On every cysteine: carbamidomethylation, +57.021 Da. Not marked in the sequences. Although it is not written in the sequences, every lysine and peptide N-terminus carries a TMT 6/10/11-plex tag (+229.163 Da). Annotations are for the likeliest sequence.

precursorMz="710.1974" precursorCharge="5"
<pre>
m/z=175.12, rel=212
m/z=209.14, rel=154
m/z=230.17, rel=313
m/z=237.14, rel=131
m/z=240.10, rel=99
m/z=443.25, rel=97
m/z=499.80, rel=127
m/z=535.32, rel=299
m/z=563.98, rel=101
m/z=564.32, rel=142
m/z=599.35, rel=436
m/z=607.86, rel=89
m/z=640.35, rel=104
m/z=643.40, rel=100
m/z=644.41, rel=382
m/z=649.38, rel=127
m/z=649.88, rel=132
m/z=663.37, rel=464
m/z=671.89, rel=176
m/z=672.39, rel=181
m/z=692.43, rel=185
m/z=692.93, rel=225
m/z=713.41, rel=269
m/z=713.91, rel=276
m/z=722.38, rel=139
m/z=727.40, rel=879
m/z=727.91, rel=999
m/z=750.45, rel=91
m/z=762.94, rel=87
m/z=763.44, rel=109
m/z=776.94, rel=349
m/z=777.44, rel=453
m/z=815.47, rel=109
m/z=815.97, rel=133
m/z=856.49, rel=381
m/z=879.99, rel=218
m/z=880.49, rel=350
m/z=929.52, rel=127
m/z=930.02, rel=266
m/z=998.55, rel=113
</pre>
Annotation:
mz,ion
175.12,y1
644.41,y6
856.49,y8
692.43,y11(2+)
815.47,y13(2+)
879.99,y14(2+)
929.52,y15(2+)
443.25,b5(2+)
499.80,b6(2+)
535.32,b7(2+)
599.35,b8(2+)
663.37,b9(2+)
727.40,b10(2+)
776.94,b11(2+)
563.98,b12(3+)
209.14,VH-28 internal
237.14,VH internal
643.40,DVAK internal
230.17,intact tag
564.32,b12(3+) iso1
692.93,y11(2+) iso1
727.91,b10(2+) iso1
777.44,b11(2+) iso1
815.97,y13(2+) iso1
880.49,y14(2+) iso1
930.02,y15(2+) iso1
Hits:
* ELREQLAQQQVHVEMDVAKPDLTAALR 99%
Formula: C148[13C]8H262N42[15N]2O47S
Precursor error: +3.2 ppm
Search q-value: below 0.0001
Observed mass: 3545.951 Da

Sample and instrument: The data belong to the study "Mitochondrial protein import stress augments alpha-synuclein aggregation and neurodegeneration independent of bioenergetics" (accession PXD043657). The sample originates from Mus musculus. Recorded for this sample: material: spinal cord, Triton X-100 insoluble fraction; extract: 0.5% Triton X-100 insoluble fraction. For digestion, trypsin was used. What were the spectra measured on? Orbitrap Fusion Lumos.